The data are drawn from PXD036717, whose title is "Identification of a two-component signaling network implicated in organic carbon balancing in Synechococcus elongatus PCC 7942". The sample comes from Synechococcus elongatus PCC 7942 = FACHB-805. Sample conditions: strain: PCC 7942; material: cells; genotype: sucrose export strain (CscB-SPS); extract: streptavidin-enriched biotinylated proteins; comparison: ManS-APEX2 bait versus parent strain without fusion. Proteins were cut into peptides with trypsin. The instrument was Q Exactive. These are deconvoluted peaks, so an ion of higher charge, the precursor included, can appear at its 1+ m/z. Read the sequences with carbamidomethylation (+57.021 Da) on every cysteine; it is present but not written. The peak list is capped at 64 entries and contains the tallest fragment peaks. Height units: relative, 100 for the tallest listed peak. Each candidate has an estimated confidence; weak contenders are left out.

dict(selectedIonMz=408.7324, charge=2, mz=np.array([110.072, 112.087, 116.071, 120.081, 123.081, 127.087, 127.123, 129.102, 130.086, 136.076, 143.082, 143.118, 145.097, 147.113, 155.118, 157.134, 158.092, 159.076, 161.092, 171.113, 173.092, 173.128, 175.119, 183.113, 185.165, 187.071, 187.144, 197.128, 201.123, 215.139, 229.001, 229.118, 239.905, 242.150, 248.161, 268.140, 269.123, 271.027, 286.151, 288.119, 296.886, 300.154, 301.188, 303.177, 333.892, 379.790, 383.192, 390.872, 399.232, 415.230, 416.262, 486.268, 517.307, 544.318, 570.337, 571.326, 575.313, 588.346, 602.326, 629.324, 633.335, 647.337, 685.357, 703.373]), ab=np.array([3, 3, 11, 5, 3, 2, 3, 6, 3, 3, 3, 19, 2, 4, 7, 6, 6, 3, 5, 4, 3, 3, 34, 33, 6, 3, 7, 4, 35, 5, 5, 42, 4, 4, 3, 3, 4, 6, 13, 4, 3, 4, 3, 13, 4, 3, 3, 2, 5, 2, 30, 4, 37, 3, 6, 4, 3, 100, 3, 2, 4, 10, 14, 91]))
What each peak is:
175.12  y1
303.18  y2
416.26  y3
517.31  y4
588.35  y5
703.37  y6
229.12  b2
300.15  b3
158.09  y1-NH3
286.15  y2-NH3
399.23  y3-NH3
570.34  y5-H2O
685.36  y6-H2O
383.19  b4-H2O
201.12  a2
145.10  internal AT-CO
159.08  internal N[Deamidated]A-CO
173.09  internal AT
187.07  internal N[Deamidated]A
187.14  internal TL-CO
197.13  internal TL-H2O
215.14  internal TL
242.15  internal LQ
288.12  internal N[Deamidated]AT
112.09  imm R-NH3
Peptide: LN[Deamidated]ATLQR
Estimated probability: 99%
Other candidates: nothing close
Elemental formula: C34H61N11O12 | Intensity explained: 69% | Cleavages seen: 6 of 6 | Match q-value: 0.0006 | Precursor neutral mass: 815.450 Da